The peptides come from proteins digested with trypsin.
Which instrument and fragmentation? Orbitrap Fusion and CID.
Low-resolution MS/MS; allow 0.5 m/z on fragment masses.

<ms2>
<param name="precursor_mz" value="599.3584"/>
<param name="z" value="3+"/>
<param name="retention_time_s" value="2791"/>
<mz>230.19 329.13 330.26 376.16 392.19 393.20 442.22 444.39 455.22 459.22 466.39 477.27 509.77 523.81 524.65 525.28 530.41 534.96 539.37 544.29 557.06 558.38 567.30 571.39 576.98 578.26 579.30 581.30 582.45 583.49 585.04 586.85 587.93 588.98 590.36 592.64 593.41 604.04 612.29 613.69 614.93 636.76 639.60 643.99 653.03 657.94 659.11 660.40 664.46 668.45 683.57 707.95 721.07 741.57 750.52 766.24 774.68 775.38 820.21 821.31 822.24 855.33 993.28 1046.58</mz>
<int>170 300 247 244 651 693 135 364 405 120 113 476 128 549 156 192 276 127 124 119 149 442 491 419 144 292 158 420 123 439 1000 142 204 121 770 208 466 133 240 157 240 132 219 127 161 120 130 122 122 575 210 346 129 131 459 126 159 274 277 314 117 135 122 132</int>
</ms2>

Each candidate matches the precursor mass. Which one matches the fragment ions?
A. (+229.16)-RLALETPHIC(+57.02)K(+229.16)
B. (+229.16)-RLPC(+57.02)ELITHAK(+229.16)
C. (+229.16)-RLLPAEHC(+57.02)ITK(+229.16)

Choose C, (+229.16)-RLLPAEHC(+57.02)ITK(+229.16). The b and y ion matches total 5 for A, 1 for B and 13 for C.

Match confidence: 99%
Interpreted peaks:
m/z 376.16: y1
m/z 477.27: y2
m/z 590.36: y3
m/z 750.52: y4
m/z 444.39: y5 2+
m/z 544.29: y7 2+
m/z 612.29: b3
m/z 455.22: b6 2+
m/z 1046.58: b7
m/z 523.81: b7 2+
m/z 604.04: b8 2+
m/z 660.40: b9 2+
m/z 459.22: y2-H2O